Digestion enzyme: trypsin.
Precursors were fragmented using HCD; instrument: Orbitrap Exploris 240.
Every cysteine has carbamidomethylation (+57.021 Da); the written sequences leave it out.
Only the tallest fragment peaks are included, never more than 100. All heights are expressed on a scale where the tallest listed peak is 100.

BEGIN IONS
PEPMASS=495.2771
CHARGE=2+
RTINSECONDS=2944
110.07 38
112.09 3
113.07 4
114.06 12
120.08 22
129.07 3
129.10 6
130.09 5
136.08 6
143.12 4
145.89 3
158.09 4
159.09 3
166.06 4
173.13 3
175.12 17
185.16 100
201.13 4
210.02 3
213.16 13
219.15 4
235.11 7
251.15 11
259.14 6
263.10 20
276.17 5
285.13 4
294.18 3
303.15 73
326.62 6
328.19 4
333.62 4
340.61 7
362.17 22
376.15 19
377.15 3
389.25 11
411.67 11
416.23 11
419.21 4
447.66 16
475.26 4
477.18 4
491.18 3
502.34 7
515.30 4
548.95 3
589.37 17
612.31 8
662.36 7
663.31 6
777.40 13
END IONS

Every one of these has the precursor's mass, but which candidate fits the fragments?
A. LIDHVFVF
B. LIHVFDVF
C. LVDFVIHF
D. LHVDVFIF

Final answer: C, LVDFVIHF.

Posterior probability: 0.98
Assigned peaks: {"imm. H": 110.07, "imm. F": 120.08, "a2": 185.16, "b2": 213.16, "internal-DF-CO": 235.11, "internal-IH": 251.15, "internal-DF": 263.10, "y2": 303.15, "b3": 328.19, "internal-VDF": 362.17, "y3": 416.23, "b4": 475.26, "y4": 515.30, "y5": 662.36, "y6": 777.40}